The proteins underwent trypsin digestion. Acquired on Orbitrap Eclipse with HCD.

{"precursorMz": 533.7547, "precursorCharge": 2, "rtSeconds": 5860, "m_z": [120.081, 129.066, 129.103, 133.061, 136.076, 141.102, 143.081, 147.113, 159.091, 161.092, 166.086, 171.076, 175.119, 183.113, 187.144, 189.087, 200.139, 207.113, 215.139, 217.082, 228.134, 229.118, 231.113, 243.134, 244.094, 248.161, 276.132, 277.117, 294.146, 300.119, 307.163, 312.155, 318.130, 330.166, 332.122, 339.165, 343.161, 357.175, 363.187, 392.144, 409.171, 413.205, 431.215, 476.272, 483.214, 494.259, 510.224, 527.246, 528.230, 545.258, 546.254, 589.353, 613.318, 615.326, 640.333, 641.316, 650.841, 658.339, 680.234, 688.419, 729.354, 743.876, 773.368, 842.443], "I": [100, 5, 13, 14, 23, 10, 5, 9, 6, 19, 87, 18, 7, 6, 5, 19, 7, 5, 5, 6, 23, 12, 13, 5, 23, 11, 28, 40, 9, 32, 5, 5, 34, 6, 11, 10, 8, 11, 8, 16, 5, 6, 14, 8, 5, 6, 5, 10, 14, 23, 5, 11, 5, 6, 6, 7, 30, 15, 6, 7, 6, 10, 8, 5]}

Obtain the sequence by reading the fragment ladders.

At charge 2+, a precursor m/z of 533.7547 gives a neutral mass of 1065.495 Da.

Start at 19.018 (water plus a proton) and follow the y series from the C-terminus:
y1 166.086: +147.068 = F
y2 294.146: +128.060 = Q
y3 409.171: +115.025 = D
Gap between the last y ion and the whole peptide (MH+): 657.33 = unidentified residues

b ions read from the N-terminal end; the starting point is a proton (1.007):
b2 189.087: +188.080 = a mass that would fit G + M, or S + T
b3 318.130: +129.043 = E
b4 431.215: +113.085 = L/I
b5 545.258: +114.043 = N
b6 658.339: +113.081 = L/I
b7 773.368: +115.029 = D
Last b ion to MH+ minus water: 275.12 = a mass that would fit F + Q, or K + M(+15.99)

Putting the steps together: (188.080 Da)ELNLDQF. This is not a full sequence. Any L could be I.

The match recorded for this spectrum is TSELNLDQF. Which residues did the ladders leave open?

The gap of 188.080 is TS, calculated 188.080.
Whole peptide: calculated 1065.498 Da, measured 1065.495.

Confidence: high, 99%
Assignments: immonium F = 120.081, a2 = 161.092, y1 = 166.086, b2-H2O = 171.076, b2 = 189.087, int LN-CO = 200.139, int EL-CO = 215.139, int SE = 217.082, int LN = 228.134, int LD = 229.118, int EL = 243.134, int DQ = 244.094, y2-H2O = 276.132, y2-NH3 = 277.117, y2 = 294.146, b3-H2O = 300.119, int SEL-H2O = 312.155, b3 = 318.130, int SEL = 330.166, int ELN-H2O = 339.165, int NLD = 343.161, int ELN = 357.175, y3-NH3 = 392.144, y3 = 409.171, b4-H2O = 413.205, b4 = 431.215, b5-H2O = 527.246, b5-NH3 = 528.230, b5 = 545.258, b6-H2O = 640.333, b6-NH3 = 641.316, b6 = 658.339, b7 = 773.368